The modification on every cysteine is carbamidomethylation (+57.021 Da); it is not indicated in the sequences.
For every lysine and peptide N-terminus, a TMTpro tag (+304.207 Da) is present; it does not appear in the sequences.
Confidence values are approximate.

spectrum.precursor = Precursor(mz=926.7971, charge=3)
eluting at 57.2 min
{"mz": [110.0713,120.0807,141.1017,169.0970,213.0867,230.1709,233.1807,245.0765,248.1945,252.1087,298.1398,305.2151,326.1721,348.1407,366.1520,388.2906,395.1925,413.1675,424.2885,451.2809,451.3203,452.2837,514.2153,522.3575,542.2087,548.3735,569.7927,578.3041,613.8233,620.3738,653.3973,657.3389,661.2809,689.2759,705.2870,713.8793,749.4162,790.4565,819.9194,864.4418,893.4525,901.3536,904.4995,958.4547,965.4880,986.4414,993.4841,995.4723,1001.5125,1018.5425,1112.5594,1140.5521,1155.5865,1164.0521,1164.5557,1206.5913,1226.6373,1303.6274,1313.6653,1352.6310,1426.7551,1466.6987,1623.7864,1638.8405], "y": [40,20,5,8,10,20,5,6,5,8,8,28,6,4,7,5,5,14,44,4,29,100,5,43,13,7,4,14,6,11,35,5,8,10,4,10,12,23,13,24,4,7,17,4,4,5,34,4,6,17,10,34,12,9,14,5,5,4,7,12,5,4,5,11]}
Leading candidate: FPAEDEFPDLSAHNNHMAK 99%
Mods: only the fixed ones
Chemical formula: C111[13C]14H186N28[15N]4O37S
Calculated mass: 2777.3728 Da
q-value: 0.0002
From protein: Creatine kinase B-type (CKB, P12277)
Position in protein: 14-32
Order taken from the database: P2-A3, P8-D9
Peak labels: b1 at 452.2837, a1 at 424.2885, y2 at 522.3575, immonium H at 110.0713, y3 at 653.3973, b7 at 1140.5521, b6 at 993.4841, y1 at 451.3203, intact tag at 305.2151, b5 at 864.4418, y4 at 790.4565, immonium F at 120.0807, y5 at 904.4995, y6 at 1018.5425, internal-PAED at 413.1675, y18++ isotope at 1164.5557, y7++ at 578.3041, y12++ at 819.9194, internal-PAEDE at 542.2087, b4 at 749.4162, b9 at 1352.6310, y12 at 1638.8405, b3 at 620.3738, internal-PAEDEF at 689.2759, internal-PD at 213.0867, y10++ at 713.8793, a7 at 1112.5594, y18++ at 1164.0521, internal-PA at 169.0970, internal-HN at 252.1087, internal-PAE at 298.1398, internal-HNN at 366.1520, y9 at 1313.6653, y6-NH3 at 1001.5125, y8++ at 613.8233, internal-PDL at 326.1721, internal-ED at 245.0765, b12 at 1623.7864, y10 at 1426.7551, y8 at 1226.6373, y9++ at 657.3389, internal-PA-CO at 141.1017, a6 at 965.4880, y13++ at 893.4525, y7-NH3++ at 569.7927

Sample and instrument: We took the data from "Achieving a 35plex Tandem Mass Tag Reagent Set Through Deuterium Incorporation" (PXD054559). Organism: Homo sapiens. The sample: material: cells. Digestion was done with trypsin. For these spectra the fragmentation method was HCD.